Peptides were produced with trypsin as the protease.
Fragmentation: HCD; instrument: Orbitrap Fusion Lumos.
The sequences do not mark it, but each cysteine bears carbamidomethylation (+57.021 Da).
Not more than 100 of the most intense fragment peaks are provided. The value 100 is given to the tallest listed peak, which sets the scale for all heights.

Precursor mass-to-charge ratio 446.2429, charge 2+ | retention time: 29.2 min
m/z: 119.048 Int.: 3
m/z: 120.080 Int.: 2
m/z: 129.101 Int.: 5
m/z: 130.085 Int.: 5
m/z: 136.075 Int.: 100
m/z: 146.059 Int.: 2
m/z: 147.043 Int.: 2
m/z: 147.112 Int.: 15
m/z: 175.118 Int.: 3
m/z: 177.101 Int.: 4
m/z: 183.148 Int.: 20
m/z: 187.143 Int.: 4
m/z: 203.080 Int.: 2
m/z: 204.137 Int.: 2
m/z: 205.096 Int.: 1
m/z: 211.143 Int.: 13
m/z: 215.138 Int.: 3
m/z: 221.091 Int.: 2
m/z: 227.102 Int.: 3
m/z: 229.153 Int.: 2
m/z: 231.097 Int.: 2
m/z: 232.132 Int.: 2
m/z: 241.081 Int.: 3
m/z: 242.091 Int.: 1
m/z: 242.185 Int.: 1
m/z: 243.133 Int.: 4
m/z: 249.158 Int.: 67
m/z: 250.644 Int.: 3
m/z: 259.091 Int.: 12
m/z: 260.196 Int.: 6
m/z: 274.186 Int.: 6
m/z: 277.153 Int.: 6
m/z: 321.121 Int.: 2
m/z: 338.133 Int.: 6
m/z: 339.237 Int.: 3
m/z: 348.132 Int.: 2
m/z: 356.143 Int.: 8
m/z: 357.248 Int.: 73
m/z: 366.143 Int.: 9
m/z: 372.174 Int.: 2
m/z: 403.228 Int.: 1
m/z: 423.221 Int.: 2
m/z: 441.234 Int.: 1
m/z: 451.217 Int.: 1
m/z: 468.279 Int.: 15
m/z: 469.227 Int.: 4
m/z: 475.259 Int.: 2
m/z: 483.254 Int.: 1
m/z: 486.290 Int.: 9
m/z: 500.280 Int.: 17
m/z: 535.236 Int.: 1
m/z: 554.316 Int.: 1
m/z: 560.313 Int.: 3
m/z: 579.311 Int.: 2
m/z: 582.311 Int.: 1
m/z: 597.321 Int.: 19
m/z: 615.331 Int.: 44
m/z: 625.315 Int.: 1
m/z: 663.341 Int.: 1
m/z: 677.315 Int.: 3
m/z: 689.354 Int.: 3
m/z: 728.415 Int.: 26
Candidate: YIEEPIK (confidence 99%)
Modifications: none; Chemical formula: C42H66N8O13; Precursor error: -4.1 ppm; Bond coverage: 6 of 6; Measured neutral mass: 890.471 Da
Ion assignments:
129.101  y_1-H2O+
130.085  y_1-NH3+
136.075  imm. Y
147.112  y_1+
183.148  internal-PI-CO
211.143  internal-PI
215.138  internal-IE-CO
227.102  internal-EP
231.097  internal-EE-CO
241.081  internal-EE-H2O
242.185  y_2-H2O+
243.133  internal-IE
249.158  a_2+
259.091  internal-EE
260.196  y_2+
277.153  b_2+
338.133  internal-EEP-H2O
339.237  y_3-H2O+
356.143  internal-EEP
357.248  y_3+
372.174  internal-IEE
468.279  y_4-H2O+
469.227  internal-IEEP
486.290  y_4+
535.236  b_4+
597.321  y_5-H2O+
615.331  y_5+
728.415  y_6+